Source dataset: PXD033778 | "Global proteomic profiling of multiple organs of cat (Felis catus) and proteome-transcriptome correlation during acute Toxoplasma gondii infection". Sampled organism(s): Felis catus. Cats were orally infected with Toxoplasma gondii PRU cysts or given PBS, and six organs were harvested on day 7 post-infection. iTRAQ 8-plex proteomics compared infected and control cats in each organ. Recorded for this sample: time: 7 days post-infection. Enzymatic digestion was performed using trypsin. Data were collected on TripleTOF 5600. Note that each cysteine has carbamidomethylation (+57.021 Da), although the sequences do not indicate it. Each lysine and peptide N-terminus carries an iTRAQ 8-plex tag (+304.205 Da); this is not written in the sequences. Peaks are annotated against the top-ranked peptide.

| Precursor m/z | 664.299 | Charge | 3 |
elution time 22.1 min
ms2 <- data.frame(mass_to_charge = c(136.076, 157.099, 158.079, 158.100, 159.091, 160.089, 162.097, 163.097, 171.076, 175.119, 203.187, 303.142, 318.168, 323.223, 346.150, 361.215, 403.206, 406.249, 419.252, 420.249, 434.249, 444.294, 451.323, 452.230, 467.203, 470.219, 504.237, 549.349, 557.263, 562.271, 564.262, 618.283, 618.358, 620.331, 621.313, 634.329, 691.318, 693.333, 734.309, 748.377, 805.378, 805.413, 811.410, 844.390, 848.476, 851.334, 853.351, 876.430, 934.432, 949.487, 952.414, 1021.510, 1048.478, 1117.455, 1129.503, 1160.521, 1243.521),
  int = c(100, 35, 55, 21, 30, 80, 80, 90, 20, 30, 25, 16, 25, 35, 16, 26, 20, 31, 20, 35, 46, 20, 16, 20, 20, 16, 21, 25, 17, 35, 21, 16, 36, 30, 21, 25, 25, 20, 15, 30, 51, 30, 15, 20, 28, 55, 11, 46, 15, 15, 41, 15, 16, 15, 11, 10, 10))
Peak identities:
175.12 → y1
562.27 → y5
691.32 → y6
851.33 → y7
952.41 → y8
1243.52 → y11
434.25 → b1
620.33 → b3
748.38 → b4
805.41 → b5
876.43 → b6
136.08 → imm Y
Matches:
1. EADQGAYTCEAMNAR (prob. 0.99)
Mods: only the fixed ones; Elemental formula: C73[13C]7H127N24[15N]O30S2; Monoisotopic mass: 1989.8827 Da; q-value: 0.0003; Taxon: Felis catus; Measured neutral mass: 1989.875 Da; Residues whose order the peaks leave open: A2-D3, A11-A14